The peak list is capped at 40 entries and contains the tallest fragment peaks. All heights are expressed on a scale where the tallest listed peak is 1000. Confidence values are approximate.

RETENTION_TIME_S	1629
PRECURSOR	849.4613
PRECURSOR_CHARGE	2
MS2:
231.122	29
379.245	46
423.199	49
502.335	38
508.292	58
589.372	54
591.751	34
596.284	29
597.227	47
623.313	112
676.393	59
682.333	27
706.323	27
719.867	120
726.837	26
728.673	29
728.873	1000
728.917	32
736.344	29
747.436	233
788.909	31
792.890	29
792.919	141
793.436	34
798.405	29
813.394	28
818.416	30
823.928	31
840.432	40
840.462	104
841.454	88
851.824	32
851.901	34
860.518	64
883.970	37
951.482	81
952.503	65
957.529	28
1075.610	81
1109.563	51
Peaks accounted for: 379.245 [b3]; 502.335 [y4]; 508.292 [b4]; 589.372 [y5]; 623.313 [b5]; 676.393 [y6]; 719.867 [y13-H2O^2]; 728.873 [y13^2]; 747.436 [y7]; 792.919 [y14^2]; 840.462 [precursor-H2O^2]; 860.518 [y8]; 951.482 [b8]; 957.529 [y9-NH3]; 1075.610 [y10]; 1109.563 [b10]
Best hit: LKHEDTNLASSTIIR, firm, 99%
Mods: none
Calculated mass: 1696.9108 Da
Mass error: -1.6 ppm
Share of listed intensity explained: 72%
Backbone bonds with an ion: 10 of 14
Neutral mass: 1696.908 Da
Order not fixed by the main ion series: T6-N7, T12-R15

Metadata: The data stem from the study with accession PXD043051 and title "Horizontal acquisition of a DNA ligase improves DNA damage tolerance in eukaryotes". The sample originates from Adineta vaga. enzyme=trypsin. Data acquired on timsTOF Pro.